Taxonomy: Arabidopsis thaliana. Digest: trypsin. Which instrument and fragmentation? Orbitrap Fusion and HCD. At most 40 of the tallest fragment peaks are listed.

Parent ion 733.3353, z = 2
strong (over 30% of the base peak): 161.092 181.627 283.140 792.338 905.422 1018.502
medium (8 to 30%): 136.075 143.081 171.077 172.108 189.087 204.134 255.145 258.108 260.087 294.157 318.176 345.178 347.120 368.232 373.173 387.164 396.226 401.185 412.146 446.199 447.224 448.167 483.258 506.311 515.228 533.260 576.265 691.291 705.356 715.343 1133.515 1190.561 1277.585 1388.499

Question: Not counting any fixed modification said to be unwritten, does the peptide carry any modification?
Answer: Nope.

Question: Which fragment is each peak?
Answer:
y2 +GK: 204.134
y3 +N: 318.176
y4 +E: 447.224
y5 +E: 576.265
y6 +D: 691.291
y7 +T: 792.338
y8 +L: 905.422
y9 +I: 1018.502
y10 +D: 1133.515
y11 +G: 1190.561
y12 +S: 1277.585
b2 +TS: 189.087
b5 +SGD: 448.167
b2-H2O: 171.077
b3-H2O: 258.108
a2: 161.092
internal SGD: 260.087
internal SSGD: 347.120
internal SGDI: 373.173

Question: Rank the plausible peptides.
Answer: {"TSSGDILTDEENGK": "almost certain"}